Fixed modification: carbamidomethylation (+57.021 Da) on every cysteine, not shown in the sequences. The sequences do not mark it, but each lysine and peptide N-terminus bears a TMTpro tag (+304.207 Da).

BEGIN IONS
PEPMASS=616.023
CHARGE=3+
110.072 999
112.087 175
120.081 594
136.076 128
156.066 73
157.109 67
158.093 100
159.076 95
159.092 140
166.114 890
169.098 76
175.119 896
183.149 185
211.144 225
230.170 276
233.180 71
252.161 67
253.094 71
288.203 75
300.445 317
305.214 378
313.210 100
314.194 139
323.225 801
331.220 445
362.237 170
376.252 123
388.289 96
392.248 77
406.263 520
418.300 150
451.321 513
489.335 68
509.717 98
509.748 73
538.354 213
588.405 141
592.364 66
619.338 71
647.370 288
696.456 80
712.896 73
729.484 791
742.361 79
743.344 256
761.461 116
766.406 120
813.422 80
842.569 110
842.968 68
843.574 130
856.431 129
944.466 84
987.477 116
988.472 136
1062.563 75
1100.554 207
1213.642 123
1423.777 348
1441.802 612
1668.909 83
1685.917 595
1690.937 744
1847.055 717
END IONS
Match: TPLLLMLGQEDRR
Estimated probability: 90%
Alternatives: none close
Modified residues: only the fixed ones | Elemental formula: C74[13C]7H141N21[15N]2O23S | Monoisotopic mass: 1845.0467 Da | Bond coverage: 5 of 12 | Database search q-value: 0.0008 | Protein: Acylamino-acid-releasing enzyme (APEH, P13798) | Position in protein: 665-677 | Residues whose order the peaks leave open: P2-L4, M6-D11
Annotation: immonium R-NH3 at 112.087 | y1-H2O at 157.109 | y1-NH3 at 158.093 | y2++ at 166.114 | y1 at 175.119 | tag ion at 305.214 | y2-H2O at 313.210 | y2-NH3 at 314.194 | y2 at 331.220 | b1 at 406.263 | a3 at 588.405 | b4 at 729.484 | y6-H2O at 742.361 | y6-NH3 at 743.344 | b5 at 842.569 | y7-NH3 at 856.431 | y8-NH3 at 987.477 | y8-NH3 M+1 at 988.472 | y9-NH3 at 1100.554 | y10-NH3 at 1213.642 | y12-NH3 at 1423.777

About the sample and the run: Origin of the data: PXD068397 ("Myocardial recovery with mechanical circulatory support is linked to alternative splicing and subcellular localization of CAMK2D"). Organism of origin: Homo sapiens. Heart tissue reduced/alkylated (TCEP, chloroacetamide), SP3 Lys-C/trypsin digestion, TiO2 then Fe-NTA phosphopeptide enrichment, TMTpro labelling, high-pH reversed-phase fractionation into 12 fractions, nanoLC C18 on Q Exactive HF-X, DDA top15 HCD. Protease: trypsin. MS/MS acquired on Q Exactive HF-X. Multiply charged fragments may be listed at their singly charged m/z, since the data were charge-deconvoluted.